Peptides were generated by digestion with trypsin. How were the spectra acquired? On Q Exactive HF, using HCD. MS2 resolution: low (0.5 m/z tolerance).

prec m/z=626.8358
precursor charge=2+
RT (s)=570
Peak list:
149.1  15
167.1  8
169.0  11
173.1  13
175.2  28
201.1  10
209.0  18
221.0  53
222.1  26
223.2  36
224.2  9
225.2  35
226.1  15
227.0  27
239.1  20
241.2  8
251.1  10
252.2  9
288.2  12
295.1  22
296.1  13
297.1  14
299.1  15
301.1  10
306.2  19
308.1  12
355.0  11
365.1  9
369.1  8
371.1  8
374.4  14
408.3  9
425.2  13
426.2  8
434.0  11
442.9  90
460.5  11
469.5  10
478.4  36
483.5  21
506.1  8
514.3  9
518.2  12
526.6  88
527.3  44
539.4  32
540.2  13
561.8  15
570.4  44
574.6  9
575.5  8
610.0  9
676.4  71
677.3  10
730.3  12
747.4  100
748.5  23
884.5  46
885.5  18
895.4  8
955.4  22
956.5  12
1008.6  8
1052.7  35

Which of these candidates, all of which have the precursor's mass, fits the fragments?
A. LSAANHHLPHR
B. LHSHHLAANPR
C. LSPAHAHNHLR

Option C.

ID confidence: very strong
Labelled peaks:
175.2	y1
288.2	y2
425.2	y3
539.4	y4
676.4	y5
747.4	y6
374.4	y6 2+
884.5	y7
442.9	y7 2+
955.4	y8
478.4	y8 2+
1052.7	y9
526.6	y9 2+
570.4	y10 2+
201.1	b2
369.1	b4
506.1	b5
408.3	y3-NH3
173.1	a2
540.2	y4 M+1
677.3	y5 M+1
748.5	y6 M+1
885.5	y7 M+1
956.5	y8 M+1